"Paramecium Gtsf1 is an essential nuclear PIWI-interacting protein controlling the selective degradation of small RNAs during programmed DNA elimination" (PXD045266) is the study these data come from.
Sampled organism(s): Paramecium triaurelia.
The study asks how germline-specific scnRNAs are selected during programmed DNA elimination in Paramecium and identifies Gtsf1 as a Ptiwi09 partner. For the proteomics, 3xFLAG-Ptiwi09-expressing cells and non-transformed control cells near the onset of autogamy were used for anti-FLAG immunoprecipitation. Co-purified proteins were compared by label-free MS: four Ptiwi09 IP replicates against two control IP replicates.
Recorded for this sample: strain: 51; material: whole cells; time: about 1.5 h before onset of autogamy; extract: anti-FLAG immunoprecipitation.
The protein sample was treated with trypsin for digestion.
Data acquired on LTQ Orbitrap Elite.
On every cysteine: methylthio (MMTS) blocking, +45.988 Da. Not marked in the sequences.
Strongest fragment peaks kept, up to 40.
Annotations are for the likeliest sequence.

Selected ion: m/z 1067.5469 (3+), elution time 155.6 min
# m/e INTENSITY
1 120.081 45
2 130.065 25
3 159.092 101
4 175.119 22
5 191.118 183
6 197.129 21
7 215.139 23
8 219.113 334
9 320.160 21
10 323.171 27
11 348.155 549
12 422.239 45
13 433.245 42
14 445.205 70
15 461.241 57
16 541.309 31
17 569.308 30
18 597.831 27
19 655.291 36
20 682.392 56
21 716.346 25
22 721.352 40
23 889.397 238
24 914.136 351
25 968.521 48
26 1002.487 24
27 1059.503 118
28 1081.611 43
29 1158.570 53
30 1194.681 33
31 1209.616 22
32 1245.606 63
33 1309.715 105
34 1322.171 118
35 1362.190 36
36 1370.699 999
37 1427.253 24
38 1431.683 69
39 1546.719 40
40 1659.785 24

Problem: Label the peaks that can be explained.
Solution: 175.12 -> y1 +R | 655.29 -> y5 | 889.40 -> y7 +PH | 445.21 -> y7++ | 1002.49 -> y8 +L | 1059.50 -> y9 +G | 1158.57 -> y10 +V | 1245.61 -> y11 +S | 1431.68 -> y12 +W | 716.35 -> y12++ | 1546.72 -> y13 +D | 1659.79 -> y14 +L | 1209.62 -> y21++ | 1322.17 -> y23++ +PQ | 1370.70 -> y24++ +P | 1427.25 -> y25++ +I | 219.11 -> b2 +AF | 348.16 -> b3 +E | 461.24 -> b4 +I | 1362.19 -> y24-NH3++ | 191.12 -> a2 | 320.16 -> a3 | 433.25 -> a4 | 323.17 -> int(PPQ) | 422.24 -> int(PPQV) | 569.31 -> int(PPQVF) | 682.39 -> int(PPQVFI) | 120.08 -> F immonium | 159.09 -> W immonium

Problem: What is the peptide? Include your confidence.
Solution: AFEIPPQVFISAQLLDWSVGLPHGYMER [99%]

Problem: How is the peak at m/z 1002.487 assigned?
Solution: At m/z 1002.487: y8, corresponding to the last 8 residues (LPHGYMER), charge 1+.

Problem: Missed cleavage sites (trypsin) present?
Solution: Zero missed sites.

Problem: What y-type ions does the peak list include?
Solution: y1, y5, y7, y8, y9, y10, y11, y12, y13, y14, y21, y23, y24 and y25.